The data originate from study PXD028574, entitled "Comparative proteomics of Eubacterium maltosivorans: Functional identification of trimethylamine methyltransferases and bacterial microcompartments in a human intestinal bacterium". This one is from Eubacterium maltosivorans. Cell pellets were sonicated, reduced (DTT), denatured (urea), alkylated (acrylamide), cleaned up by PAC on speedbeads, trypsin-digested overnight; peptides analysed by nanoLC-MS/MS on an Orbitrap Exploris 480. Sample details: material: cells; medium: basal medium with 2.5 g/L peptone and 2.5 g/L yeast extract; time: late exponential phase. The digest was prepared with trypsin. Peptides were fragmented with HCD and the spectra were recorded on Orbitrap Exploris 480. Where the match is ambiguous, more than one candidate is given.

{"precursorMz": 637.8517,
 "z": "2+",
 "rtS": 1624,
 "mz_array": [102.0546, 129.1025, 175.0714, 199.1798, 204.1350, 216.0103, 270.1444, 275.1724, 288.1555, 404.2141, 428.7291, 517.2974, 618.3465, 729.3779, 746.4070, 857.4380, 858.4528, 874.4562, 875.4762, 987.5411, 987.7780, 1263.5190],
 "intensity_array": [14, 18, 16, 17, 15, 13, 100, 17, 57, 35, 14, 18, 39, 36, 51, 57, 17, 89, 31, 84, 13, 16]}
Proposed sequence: SSLLQQTLEAGK (confidence 99%)
Modifications: none | Calculated mass: 1273.6878 Da | Precursor mass error: +0.8 ppm | Matched intensity: 86% | Bonds covered: 9 of 11 | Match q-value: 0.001 | Neutral mass: 1273.689 Da | Order not shown by the fragments: G11-K12
Peak annotations: y2 = 204.14 | y3 = 275.17 | y4 = 404.21 | y5 = 517.30 | y6 = 618.35 | y7 = 746.41 | y8 = 874.46 | y9 = 987.54 | b2 = 175.07 | b3 = 288.16 | y1-H2O = 129.10 | y7-NH3 = 729.38 | y8-NH3 = 857.44 | y8-H2O^2 = 428.73 | b3-H2O = 270.14 | immonium E = 102.05